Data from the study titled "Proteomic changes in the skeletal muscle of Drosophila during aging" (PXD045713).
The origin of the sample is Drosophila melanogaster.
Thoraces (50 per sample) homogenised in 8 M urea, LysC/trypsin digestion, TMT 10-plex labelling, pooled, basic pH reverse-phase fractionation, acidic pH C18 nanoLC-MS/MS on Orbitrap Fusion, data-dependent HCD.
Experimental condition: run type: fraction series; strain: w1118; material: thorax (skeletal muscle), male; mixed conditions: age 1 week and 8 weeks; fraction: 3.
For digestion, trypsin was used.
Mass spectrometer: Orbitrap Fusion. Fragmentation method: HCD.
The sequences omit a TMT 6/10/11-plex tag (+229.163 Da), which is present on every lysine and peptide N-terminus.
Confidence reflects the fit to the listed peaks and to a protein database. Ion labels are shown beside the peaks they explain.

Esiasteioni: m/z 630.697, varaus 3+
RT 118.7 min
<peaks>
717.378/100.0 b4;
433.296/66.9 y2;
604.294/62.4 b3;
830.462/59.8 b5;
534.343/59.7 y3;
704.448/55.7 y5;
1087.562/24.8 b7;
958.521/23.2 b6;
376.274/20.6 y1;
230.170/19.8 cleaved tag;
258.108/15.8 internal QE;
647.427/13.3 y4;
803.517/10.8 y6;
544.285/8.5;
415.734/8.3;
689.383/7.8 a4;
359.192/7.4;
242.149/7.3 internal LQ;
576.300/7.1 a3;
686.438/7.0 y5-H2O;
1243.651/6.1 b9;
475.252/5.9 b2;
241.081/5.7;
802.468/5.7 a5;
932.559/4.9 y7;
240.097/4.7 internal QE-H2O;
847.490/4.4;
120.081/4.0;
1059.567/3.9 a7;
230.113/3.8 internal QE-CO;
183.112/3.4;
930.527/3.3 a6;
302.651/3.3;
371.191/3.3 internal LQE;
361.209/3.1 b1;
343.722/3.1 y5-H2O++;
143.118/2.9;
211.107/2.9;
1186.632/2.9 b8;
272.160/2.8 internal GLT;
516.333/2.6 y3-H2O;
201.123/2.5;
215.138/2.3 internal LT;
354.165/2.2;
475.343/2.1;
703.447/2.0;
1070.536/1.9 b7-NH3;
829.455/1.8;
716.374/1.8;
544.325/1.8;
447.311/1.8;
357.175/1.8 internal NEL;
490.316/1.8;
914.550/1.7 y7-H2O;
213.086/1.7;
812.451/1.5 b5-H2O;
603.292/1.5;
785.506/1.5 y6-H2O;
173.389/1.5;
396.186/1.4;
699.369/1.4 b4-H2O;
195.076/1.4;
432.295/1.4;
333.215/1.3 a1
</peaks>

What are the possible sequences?
#1 MNELLQEVGLTGK 0.99

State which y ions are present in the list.
y1, y2, y3, y4, y5, y6 and y7.

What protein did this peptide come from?
AT20832p (CG16898, Q8T8W7), residues 100 to 112 (other genes whose proteins hold it: 1).

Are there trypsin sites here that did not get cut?
Missed sites: 0.